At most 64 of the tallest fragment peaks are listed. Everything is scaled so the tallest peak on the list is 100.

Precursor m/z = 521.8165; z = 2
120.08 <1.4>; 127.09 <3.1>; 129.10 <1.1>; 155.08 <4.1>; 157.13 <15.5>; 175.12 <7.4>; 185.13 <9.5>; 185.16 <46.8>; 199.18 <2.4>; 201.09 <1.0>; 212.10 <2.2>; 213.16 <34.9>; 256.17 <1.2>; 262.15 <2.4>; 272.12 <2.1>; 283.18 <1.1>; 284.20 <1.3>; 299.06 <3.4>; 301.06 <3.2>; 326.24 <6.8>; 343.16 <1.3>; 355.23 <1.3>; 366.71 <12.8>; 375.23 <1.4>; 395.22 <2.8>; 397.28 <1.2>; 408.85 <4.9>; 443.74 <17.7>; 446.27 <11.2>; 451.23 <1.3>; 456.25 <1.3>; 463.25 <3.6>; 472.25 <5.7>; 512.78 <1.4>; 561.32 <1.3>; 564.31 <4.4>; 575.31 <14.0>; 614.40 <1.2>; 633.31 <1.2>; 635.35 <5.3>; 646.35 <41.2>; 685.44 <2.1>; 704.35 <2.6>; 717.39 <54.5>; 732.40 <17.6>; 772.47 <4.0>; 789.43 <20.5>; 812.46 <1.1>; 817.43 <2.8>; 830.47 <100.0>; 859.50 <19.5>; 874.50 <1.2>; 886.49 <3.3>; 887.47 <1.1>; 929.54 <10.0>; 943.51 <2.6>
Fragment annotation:
y1	175.12
y2	262.15
y3	375.23
y4	446.27
y5	575.31
y6	646.35
y7	717.39
y8	830.47
y9	929.54
b2	213.16
b3	326.24
b4	397.28
y8-18	812.46
a2	185.16
int(LA-28)	157.13
int(LA)	185.13
int(AQ[+0.9840])	201.09
int(LAA)	256.17
int(AAQ[+0.9840])	272.12
int(VLA)	284.20
int(AAQ[+0.9840]A)	343.16
int(VLAA)	355.23
Interpretation: IVLAAQ[+0.9840]AISR
Conf.: 0.99
Lower-ranked matches: none
Modified residues: deamidation on Q6
Molecular formula: C46H83N13O14
Calculated mass: 1041.6182 Da
Error: +0.2 ppm
Intensity explained: 69%
Cleavages seen: 9 of 9
Species: Homo sapiens
Observed mass: 1041.618 Da
Residues whose order the peaks leave open: none

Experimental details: Biological source: Homo sapiens. Protein cleavage by trypsin. Fragmentation used: HCD.